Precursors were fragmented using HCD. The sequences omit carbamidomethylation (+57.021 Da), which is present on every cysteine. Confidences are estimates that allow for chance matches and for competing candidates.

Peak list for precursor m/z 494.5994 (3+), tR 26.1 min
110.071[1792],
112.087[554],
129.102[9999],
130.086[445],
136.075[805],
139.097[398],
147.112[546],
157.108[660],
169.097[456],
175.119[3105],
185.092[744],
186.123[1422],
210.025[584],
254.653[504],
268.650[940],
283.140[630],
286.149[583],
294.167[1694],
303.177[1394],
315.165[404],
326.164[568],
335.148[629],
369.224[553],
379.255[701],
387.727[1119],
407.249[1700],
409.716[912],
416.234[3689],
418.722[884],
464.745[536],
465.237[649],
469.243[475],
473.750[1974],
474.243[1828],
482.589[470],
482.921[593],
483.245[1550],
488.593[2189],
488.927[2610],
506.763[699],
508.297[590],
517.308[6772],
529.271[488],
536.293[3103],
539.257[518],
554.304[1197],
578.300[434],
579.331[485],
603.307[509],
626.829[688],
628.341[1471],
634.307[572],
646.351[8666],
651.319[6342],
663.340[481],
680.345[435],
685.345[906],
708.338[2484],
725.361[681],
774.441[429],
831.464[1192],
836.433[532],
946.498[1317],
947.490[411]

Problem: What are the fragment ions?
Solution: y1 (175.119) | y2 (303.177) | y4 (517.308) | y5 (646.351) | y6 (774.441) | y6(2+) (387.727) | y7 (831.464) | y7(2+) (416.234) | y8 (946.498) | y8(2+) (473.750) | y11(2+) (663.340) | b2 (294.167) | b3 (407.249) | b4 (536.293) | b4(2+) (268.650) | b5 (651.319) | b5(2+) (326.164) | b6 (708.338) | b7 (836.433) | b7(2+) (418.722) | b8(2+) (483.245) | y1-H2O (157.108) | y2-NH3 (286.149) | y5-H2O (628.341) | y5-NH3(2+) (315.165) | y8-H2O(2+) (464.745) | y8-NH3(2+) (465.237) | y9-H2O(2+) (529.271) | b7-H2O(2+) (409.716) | b8-H2O(2+) (474.243) | a3 (379.255) | a4 (508.297) | a6 (680.345) | precursor-H2O(3+) (488.593) | precursor-NH3(3+) (488.927) | int(GK) (186.123) | imm(H) (110.071) | imm(R-NH3) (112.087)

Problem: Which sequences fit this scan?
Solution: RHLEN[+0.9840]GKETLQR
Confidence in the match: near certain

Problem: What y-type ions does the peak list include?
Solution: y1, y2, y4, y5, y6, y7, y8 and y11.

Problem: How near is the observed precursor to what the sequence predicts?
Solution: The calculated m/z comes out at 494.5988, for an error of +1.2 ppm.

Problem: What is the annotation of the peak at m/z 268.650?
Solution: That's b4(2+) at m/z 268.650, in other words the first 4 residues (RHLE), charge 2+.

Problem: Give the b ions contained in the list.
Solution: b2, b3, b4, b5, b6, b7 and b8.